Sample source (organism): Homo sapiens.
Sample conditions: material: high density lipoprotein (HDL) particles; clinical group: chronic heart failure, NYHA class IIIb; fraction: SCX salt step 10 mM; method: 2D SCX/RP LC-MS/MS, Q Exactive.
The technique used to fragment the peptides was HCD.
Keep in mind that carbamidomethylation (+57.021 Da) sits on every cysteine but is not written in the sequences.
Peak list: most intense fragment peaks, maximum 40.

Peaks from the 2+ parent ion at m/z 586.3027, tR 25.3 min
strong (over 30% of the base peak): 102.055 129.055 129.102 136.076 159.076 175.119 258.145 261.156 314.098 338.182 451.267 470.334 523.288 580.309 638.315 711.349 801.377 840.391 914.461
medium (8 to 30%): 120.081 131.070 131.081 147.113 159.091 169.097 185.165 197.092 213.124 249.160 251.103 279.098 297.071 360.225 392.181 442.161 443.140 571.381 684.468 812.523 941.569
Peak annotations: 801.377 -> y6 | 258.145 -> b3 | 914.461 -> y7 | 159.076 -> b2 | 261.156 -> y2 | 136.076 -> Y immonium | 638.315 -> y5 | 523.288 -> y4 | 129.102 -> y1-H2O | 442.161 -> int. YDY | 147.113 -> y1 | 360.225 -> y3 | 251.103 -> int. YD-CO | 392.181 -> int. LYD | 279.098 -> int. YD | 131.081 -> a2
Hits:
#1 TGVLYDYVNK - very strong
Modified residues: none
Calculated monoisotopic mass: 1170.5921 Da
Precursor error: -1.1 ppm
Intensity explained: 52%
Bond coverage: 8 of 9
Source protein: Apolipoprotein B-100 (APOB, P04114)
Protein positions: 4078-4087
Precursor neutral mass: 1170.591 Da